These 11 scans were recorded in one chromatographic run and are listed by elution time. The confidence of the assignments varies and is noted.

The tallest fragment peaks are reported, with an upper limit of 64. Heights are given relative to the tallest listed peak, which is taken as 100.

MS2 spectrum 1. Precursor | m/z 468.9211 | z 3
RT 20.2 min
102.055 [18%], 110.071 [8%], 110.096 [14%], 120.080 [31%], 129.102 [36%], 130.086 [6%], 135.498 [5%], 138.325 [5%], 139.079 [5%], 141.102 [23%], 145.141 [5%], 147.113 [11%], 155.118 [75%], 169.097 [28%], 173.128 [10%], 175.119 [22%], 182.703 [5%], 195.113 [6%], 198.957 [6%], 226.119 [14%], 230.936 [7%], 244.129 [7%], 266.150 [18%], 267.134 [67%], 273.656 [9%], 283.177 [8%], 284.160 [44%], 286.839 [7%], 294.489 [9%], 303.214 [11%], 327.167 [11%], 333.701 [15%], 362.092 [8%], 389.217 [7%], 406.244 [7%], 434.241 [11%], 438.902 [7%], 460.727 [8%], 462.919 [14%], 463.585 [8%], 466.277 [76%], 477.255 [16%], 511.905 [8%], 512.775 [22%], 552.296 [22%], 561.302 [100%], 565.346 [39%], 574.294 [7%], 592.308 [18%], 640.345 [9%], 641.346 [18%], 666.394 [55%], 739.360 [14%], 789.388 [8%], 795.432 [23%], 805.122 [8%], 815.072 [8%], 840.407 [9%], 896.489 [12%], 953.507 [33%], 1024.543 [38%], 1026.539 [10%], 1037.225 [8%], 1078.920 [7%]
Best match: [Delta:H(2)C(2)]-EKPAGTETVYKR
How sure: 90%
Error: +0.4 ppm
Identified fragments: imm. E (102.06), internal PA-28 (141.10), internal PA (169.10), y1 (175.12), internal PAG (226.12), b2-18 (266.15), b2-17 (267.13), y4^2+ (283.18), b2 (284.16), y2 (303.21), internal PAGT (327.17), y5^2+ (333.70), y6-18^2+ (389.22), b4-18 (434.24), parent-18^3+ (462.92), y3 (466.28), y8^2+ (477.26), y9^2+ (512.78), y10-18^2+ (552.30), y10^2+ (561.30), y4 (565.35), b6-18 (592.31), y5 (666.39), b7 (739.36), y6 (795.43), b8 (840.41), y7 (896.49), y8 (953.51), y9 (1024.54)

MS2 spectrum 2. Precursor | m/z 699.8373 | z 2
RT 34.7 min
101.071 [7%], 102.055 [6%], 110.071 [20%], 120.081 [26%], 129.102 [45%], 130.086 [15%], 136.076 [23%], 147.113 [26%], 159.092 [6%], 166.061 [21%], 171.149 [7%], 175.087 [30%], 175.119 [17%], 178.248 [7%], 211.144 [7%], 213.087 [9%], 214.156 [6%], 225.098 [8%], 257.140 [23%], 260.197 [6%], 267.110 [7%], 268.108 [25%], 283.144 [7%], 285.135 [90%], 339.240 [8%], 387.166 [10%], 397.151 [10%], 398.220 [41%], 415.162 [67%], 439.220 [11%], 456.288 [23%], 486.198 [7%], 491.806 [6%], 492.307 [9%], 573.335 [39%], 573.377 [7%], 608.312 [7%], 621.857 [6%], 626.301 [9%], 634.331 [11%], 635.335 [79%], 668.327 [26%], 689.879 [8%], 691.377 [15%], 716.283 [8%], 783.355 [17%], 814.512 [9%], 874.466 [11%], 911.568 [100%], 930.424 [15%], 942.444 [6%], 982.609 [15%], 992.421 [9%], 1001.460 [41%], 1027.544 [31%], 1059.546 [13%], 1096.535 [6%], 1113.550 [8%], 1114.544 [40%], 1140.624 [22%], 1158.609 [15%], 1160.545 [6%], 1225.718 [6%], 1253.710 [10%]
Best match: FHLAFN[Deamidated]TQYEK
How sure: 98%
Error: -1.1 ppm
Identified fragments: imm. Q (101.07), imm. E (102.06), imm. H (110.07), imm. F (120.08), y1-18 (129.10), y1-17 (130.09), imm. Y (136.08), y1 (147.11), a2 (257.14), b2 (285.14), b3 (398.22), y3 (439.22), y10^2+ (626.30), y5 (668.33), y6 (783.36), y7 (930.42), b8-18 (942.44), y8 (1001.46), y9-18 (1096.54), y9 (1114.54)

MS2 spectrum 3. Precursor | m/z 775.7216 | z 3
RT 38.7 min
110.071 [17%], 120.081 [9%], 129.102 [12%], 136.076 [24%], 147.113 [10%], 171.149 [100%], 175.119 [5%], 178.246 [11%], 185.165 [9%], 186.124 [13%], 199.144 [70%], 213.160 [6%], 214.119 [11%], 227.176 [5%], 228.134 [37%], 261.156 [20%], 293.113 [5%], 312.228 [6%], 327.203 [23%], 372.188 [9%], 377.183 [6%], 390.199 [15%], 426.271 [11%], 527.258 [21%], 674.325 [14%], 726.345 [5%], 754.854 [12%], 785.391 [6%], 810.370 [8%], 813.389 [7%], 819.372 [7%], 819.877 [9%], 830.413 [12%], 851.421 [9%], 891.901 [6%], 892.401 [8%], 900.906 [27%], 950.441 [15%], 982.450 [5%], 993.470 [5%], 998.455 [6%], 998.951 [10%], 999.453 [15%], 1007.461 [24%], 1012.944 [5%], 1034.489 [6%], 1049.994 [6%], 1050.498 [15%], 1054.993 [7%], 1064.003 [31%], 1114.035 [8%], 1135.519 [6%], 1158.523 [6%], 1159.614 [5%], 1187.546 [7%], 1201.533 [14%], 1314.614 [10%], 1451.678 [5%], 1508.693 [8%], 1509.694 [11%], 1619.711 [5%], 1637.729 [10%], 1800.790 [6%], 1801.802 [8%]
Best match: LLAVHDKDAFEYAGASGGFLDK isolated at M+1
How sure: 45%
Other possibilities: other (55%)
Identified fragments: imm. H (110.07), imm. F (120.08), y1-18 (129.10), imm. Y (136.08), y1 (147.11), b2 (227.18), y9 (851.42)

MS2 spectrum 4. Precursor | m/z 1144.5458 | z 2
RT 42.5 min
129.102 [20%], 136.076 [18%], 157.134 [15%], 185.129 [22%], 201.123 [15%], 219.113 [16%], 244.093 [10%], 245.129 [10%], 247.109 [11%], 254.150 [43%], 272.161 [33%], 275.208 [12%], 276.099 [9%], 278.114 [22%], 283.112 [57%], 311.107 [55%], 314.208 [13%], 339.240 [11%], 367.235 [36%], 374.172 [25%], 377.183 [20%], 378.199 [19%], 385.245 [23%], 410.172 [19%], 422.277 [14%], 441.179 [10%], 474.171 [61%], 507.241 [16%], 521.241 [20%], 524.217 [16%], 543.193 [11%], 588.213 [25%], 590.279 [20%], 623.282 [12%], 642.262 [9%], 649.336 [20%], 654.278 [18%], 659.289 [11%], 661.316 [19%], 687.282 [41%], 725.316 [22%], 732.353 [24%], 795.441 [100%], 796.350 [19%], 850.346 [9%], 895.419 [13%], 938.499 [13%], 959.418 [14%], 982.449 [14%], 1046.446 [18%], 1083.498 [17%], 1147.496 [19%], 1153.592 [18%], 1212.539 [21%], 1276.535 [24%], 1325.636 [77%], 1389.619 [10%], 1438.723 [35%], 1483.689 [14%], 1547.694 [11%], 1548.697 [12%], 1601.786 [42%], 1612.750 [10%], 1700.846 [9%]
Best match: AISLLNEGTIETSYAAM[Oxidation]EGSSK
How sure: 90%
Error: -5.2 ppm; Cleavage: one end was not made by the enzyme
Identified fragments: y1-18 (129.10), imm. Y (136.08), a2 (157.13), b2 (185.13), b3-18 (254.15), b3 (272.16), internal ISL (314.21), b4-18 (367.24), y4 (378.20), b4 (385.25), y5 (507.24), y6-64 (590.28), y6 (654.28), y7-64 (661.32), y7 (725.32), y8-64 (732.35), y8 (796.35), y9-64 (895.42), y9 (959.42), y10-64 (982.45), y10 (1046.45), y11-64 (1083.50), y11 (1147.50), y12-64 (1212.54), y12 (1276.54), y13 (1389.62), y15-64 (1483.69), y15 (1547.69), y15 isotope (1548.70)

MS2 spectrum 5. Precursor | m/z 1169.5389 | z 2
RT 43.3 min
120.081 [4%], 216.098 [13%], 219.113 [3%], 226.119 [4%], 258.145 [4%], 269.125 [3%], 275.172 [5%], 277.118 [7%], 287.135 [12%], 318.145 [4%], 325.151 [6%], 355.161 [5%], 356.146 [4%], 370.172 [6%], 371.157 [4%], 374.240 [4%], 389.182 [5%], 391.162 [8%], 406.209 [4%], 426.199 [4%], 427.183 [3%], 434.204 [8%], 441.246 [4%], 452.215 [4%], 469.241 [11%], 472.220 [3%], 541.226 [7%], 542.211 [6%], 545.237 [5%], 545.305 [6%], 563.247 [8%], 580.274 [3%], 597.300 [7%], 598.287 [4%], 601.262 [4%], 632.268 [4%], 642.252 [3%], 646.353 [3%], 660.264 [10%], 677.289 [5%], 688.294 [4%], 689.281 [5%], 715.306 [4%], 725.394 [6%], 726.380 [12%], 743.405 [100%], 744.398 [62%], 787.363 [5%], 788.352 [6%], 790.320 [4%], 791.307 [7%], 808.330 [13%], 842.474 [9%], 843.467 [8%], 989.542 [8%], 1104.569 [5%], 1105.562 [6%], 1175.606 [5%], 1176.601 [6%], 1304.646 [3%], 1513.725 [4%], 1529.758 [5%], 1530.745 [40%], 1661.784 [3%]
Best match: SGAAFENMPQ[Deamidated]EADFVPTGNVQK
How sure: 95%
Error: +2.1 ppm
Identified fragments: imm. F (120.08), b3 (216.10), internal AF (219.11), y2-17 (258.15), b4-18 (269.13), y2 (275.17), internal FE (277.12), b4 (287.14), internal PQ[Deamidated]E (356.15), internal PTGN (370.17), y3 (374.24), internal FEN (391.16), a5 (406.21), internal PQ[Deamidated]EA (427.18), b5 (434.20), internal PTGNV (469.24), internal PQ[Deamidated]EAD (542.21), b6-18 (545.24), y5 (545.31), b6 (563.25), internal PTGNVQ (597.30), y6 (646.35), b7-17 (660.26), b7 (677.29), internal PQ[Deamidated]EADF (689.28), y7-18 (725.39), y7-17 (726.38), y7 (743.41), b8-18 (790.32), b8-17 (791.31), b8 (808.33), y8 (842.47), y9 (989.54), y10 (1104.57), y11 (1175.61), y11 isotope (1176.60), y12 (1304.65), y14-17 (1513.73), y14 (1530.75), y15 (1661.78)

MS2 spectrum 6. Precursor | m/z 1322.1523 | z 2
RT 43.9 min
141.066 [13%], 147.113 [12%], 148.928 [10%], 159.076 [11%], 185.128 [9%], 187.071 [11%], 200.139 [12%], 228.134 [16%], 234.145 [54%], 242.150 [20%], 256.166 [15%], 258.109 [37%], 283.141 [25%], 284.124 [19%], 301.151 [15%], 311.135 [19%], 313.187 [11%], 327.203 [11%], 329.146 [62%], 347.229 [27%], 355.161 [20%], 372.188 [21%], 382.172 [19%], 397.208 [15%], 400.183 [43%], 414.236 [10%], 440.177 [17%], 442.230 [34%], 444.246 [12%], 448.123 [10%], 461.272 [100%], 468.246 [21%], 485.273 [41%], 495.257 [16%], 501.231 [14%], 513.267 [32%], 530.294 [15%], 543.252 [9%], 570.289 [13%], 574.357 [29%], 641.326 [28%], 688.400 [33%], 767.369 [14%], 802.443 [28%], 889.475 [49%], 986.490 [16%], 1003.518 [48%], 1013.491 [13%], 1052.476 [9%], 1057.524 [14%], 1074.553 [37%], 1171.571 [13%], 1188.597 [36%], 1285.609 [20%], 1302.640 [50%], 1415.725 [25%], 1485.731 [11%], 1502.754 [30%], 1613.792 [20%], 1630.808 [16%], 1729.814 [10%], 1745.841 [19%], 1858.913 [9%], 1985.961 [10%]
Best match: [Formyl]-ASAAALQGSLDQSLNNANSNNINISK
How sure: 45%
Other possibilities: AS[Formyl]AAALQGSLDQSLNNANSNNINISK (35%); other (20%)
Identified fragments, taking the likeliest candidate: y1 (147.11), a2 (159.08), internal AL (185.13), b2 (187.07), internal LN-28 (200.14), internal LN (228.13), y2 (234.15), internal LQ (242.15), internal AAL (256.17), b3 (258.11), a4 (301.15), b4-18 (311.14), internal ALQ (313.19), internal AAAL (327.20), b4 (329.15), y3 (347.23), a5 (372.19), b5-18 (382.17), b5 (400.18), y4-17 (444.25), y4 (461.27), a6 (485.27), b6-18 (495.26), b6 (513.27), y5 (574.36), b7 (641.33), y6 (688.40), b9-18 (767.37), y7 (802.44), y8 (889.48), y9-17 (986.49), y9 (1003.52), b11 (1013.49), y10-17 (1057.52), y10 (1074.55), y11-17 (1171.57), y11 (1188.60), y12-17 (1285.61), y12 (1302.64), y13 (1415.73), y14-17 (1485.73), y14 (1502.75), y15-17 (1613.79), y15 (1630.81), y16 (1745.84), y17 (1858.91), y19-17 (1985.96)

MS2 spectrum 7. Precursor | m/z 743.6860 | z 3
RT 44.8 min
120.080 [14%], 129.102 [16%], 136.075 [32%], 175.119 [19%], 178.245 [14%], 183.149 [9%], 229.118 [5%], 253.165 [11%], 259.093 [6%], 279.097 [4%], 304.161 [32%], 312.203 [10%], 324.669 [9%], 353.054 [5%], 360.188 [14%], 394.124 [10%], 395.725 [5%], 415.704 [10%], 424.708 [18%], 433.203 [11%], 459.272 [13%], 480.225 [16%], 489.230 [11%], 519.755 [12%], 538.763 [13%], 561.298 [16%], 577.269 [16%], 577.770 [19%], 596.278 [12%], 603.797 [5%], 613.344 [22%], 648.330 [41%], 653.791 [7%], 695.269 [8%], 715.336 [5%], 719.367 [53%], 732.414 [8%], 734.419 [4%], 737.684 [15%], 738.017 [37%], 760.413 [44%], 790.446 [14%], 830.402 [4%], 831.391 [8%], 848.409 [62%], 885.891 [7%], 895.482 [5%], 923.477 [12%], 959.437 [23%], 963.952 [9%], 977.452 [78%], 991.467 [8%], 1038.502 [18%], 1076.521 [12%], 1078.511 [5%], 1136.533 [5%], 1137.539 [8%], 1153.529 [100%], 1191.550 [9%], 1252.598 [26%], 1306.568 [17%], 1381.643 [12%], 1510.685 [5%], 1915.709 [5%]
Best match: [Acetyl]-IRFPGFYDDVEEASKEER
How sure: 85%
Other possibilities: other (15%)
Error: -1.1 ppm
Identified fragments: imm. F (120.08), imm. Y (136.08), y1 (175.12), internal VE (229.12), internal EE (259.09), internal YD (279.10), y2 (304.16), b2 (312.20), y5^2+ (324.67), y6^2+ (360.19), internal YDD (394.12), y7-18^2+ (415.70), y7^2+ (424.71), y3 (433.20), b3 (459.27), y8-18^2+ (480.23), y8^2+ (489.23), b8^2+ (519.76), y9^2+ (538.76), y4 (561.30), b9^2+ (577.27), b9^2+ isotope (577.77), y10^2+ (596.28), b5 (613.34), y5 (648.33), y11^2+ (653.79), internal PGFYDD (695.27), y6 (719.37), a6 (732.41), parent-18^3+ (737.68), parent-17^3+ (738.02), b6 (760.41), y7-18 (830.40), y7-17 (831.39), y7 (848.41), y15^2+ (885.89), a7 (895.48), b7 (923.48), y16^2+ (959.44), y8 (977.45), b8 (1038.50), y9 (1076.52), b9 (1153.53), y10 (1191.55), b10 (1252.60), y11 (1306.57), b11 (1381.64), b12 (1510.69)

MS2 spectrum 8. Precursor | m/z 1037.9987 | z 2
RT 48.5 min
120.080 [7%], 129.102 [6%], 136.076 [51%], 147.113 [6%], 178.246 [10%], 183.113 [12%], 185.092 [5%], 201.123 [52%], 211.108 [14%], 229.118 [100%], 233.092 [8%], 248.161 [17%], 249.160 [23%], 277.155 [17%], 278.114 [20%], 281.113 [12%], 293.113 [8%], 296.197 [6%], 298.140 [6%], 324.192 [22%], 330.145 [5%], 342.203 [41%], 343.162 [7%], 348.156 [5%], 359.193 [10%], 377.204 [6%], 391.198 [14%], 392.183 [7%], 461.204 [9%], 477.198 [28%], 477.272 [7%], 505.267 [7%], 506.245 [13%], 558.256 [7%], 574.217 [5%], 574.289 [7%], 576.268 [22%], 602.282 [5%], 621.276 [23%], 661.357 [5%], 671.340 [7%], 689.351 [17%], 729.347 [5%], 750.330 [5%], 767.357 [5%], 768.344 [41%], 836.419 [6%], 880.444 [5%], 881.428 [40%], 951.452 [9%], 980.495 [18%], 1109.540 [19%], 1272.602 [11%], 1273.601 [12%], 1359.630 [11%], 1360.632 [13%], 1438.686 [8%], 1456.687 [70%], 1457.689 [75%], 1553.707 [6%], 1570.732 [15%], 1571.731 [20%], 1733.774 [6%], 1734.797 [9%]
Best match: EVLYNPSYEVLFN[Deamidated]EETK
How sure: 99%
Error: +2.2 ppm; Organism: Prevotella intermedia
Identified fragments: imm. F (120.08), y1-18 (129.10), imm. Y (136.08), y1 (147.11), internal PS (185.09), a2 (201.12), b2-18 (211.11), b2 (229.12), y2 (248.16), internal LY-28 (249.16), internal LY (277.16), internal YN (278.11), internal YE (293.11), b3-18 (324.19), internal PSY-18 (330.15), b3 (342.20), internal PSY (348.16), y3-18 (359.19), y3 (377.20), internal LYN (391.20), internal YEV (392.18), internal PSYE (477.20), a4 (477.27), b4 (505.27), y4 (506.25), internal PSYEV (576.27), b5-17 (602.28), y5 (621.28), internal PSYEVL (689.35), y6-18 (750.33), y6 (768.34), y7 (881.43), y8 (980.50), y9 (1109.54), y10 (1272.60), y10 isotope (1273.60), y11 (1359.63), y11 isotope (1360.63), y12-18 (1438.69), y12 (1456.69), y12 isotope (1457.69), y13-17 (1553.71), y13 (1570.73), y13 isotope (1571.73)

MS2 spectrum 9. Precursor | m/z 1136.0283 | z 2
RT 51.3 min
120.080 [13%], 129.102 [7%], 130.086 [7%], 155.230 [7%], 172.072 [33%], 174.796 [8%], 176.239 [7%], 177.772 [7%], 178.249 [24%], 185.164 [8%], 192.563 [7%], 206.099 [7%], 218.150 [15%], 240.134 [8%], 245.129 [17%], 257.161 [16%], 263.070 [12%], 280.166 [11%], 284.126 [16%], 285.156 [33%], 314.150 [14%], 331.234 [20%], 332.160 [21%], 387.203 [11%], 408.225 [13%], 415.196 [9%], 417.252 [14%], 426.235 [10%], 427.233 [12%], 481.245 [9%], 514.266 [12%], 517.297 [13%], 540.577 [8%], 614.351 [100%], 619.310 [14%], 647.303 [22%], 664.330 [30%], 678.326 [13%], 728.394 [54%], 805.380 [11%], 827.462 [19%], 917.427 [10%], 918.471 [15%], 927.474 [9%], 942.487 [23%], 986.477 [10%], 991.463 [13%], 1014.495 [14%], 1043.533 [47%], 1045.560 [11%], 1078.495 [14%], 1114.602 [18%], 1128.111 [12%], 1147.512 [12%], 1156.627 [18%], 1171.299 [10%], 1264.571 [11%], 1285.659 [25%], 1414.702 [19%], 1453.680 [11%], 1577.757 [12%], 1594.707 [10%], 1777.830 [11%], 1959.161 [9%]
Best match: GNLFDM[Oxidation]YEEITDVNPGELAK
How sure: 99%
Error: +0.3 ppm; Organism: Prevotella intermedia; Cleavage: one end was not made by the enzyme
Identified fragments: imm. F (120.08), y1-18 (129.10), y1-17 (130.09), b2 (172.07), y2 (218.15), a3 (257.16), internal DM[Oxidation] (263.07), internal PGE (284.13), b3 (285.16), y3 (331.23), b4-17 (415.20), y5 (517.30), y6 (614.35), y7 (728.39), y8 (827.46), y9 (942.49), y10 (1043.53), y11 (1156.63), y12 (1285.66), y13 (1414.70), y14 (1577.76)

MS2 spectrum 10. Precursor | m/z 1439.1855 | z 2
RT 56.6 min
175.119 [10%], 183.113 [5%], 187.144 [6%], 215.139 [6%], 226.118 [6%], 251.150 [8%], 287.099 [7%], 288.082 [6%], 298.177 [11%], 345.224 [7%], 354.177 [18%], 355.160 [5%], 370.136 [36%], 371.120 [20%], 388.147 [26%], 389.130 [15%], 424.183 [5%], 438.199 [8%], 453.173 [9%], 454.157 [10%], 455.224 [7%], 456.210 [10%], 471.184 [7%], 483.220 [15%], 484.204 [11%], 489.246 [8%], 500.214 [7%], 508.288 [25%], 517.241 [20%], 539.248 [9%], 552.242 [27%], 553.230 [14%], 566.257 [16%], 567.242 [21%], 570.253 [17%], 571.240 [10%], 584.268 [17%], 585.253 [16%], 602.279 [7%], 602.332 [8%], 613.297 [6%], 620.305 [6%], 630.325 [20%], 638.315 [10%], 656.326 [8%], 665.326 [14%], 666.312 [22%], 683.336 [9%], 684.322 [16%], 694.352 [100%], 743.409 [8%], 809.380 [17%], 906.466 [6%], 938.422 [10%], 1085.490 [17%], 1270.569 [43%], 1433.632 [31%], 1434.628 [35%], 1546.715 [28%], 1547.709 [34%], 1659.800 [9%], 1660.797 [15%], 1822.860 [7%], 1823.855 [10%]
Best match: N[Deamidated]GNTITVPAGQYILYGEFEDGEYGIR
How sure: 50%
Other possibilities: NGN[Deamidated]TITVPAGQYILYGEFEDGEYGIR (40%)
Identified fragments, taking the likeliest candidate: y1 (175.12), internal TI-28 (187.14), internal TI (215.14), internal PAG (226.12), b3 (287.10), internal TVP (298.18), y3 (345.22), internal PAGQ (354.18), b4-18 (370.14), b4-17 (371.12), b4 (388.15), b5-18 (483.22), b5-17 (484.20), y4 (508.29), internal PAGQY (517.24), b6-18 (584.27), b6-17 (585.25), b6 (602.28), y5-17 (620.31), internal PAGQYI (630.33), b7-18 (683.34), b7-17 (684.32), y6 (694.35), y7 (809.38), y8 (938.42), y9 (1085.49), y12 (1434.63), y13 (1547.71), y14 (1660.80), y15 (1823.86)

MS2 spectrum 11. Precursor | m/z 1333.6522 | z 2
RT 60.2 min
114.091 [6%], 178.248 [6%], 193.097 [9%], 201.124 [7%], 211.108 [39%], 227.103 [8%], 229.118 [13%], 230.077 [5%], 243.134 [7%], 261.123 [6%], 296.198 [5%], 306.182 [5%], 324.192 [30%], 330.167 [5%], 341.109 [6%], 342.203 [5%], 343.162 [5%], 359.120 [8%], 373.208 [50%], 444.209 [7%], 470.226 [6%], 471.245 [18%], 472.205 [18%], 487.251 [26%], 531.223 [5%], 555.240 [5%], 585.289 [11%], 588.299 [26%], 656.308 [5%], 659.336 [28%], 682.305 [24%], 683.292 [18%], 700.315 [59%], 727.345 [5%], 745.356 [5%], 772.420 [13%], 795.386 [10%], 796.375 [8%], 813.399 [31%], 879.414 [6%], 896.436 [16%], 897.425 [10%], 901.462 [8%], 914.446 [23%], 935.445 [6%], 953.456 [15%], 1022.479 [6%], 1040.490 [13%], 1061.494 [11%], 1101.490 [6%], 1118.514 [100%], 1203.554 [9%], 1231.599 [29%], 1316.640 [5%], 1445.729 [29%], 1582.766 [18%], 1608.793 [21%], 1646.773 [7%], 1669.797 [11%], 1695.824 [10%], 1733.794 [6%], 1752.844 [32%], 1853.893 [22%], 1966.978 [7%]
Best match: [Acetyl]-VSLENDLTGSYITIGC[Carbamidomethyl]ELATNPEK
How sure: 65%
Other possibilities: other (35%)
Identified fragments: a1 (114.09), a2 (201.12), b2-18 (211.11), internal PE (227.10), b2 (229.12), internal ND (230.08), internal LE (243.13), b3-18 (324.19), internal SLE (330.17), internal END-18 (341.11), b3 (342.20), internal NDL (343.16), internal END (359.12), y3 (373.21), internal SLEN (444.21), y4-17 (470.23), b4 (471.25), internal LEND (472.21), y4 (487.25), b5 (585.29), y5 (588.30), y6 (659.34), b6-18 (682.31), b6-17 (683.29), b6 (700.32), y7 (772.42), b7-18 (795.39), b7-17 (796.38), b7 (813.40), b8-18 (896.44), b8-17 (897.43), y8 (901.46), b8 (914.45), b9-18 (953.46), b10-18 (1040.49), y9 (1061.49), y10-17 (1101.49), y10 (1118.51), b11-18 (1203.55), y11 (1231.60), b12-18 (1316.64), y13 (1445.73), y14 (1608.79), y15 (1695.82), y16 (1752.84), y17 (1853.89), y18 (1966.98)

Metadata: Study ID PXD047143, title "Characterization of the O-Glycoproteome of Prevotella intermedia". Source species: Prevotella intermedia ATCC 25611 = DSM 20706. Experimental condition: strain: ATCC 25611. The proteins underwent trypsin digestion. Tandem mass spectra were obtained on Orbitrap Fusion Lumos.